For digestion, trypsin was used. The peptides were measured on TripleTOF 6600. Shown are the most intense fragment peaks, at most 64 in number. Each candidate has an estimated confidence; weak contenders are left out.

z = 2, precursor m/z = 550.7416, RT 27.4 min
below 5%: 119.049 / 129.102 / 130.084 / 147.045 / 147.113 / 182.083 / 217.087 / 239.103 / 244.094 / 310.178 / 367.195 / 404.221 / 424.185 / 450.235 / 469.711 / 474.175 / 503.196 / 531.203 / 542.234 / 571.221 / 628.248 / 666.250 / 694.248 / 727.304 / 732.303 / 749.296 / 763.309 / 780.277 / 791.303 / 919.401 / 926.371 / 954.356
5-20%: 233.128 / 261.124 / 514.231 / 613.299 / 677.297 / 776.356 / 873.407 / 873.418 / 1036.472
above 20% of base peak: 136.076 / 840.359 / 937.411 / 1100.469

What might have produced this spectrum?
  YPYYM[+15.9949]GYK: 0.99

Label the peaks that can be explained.
129.102: y1-H2O, 130.084: y1-NH3, 136.076: immonium Y, 147.113: y1, 233.128: a2, 261.124: b2, 310.178: y2, 367.195: y3, 424.185: b3, 450.235: y4-CH4SO, 514.231: y4, 542.234: precursor-NH3^2+, 571.221: internal PYYM[+15.9949], 613.299: y5-CH4SO, 677.297: y5, 727.304: b6-CH4SO, 763.309: a6, 776.356: y6-CH4SO, 791.303: b6, 840.359: y6, 873.418: y7-CH4SO, 926.371: a7, 937.411: y7, 954.356: b7, 1100.469: precursor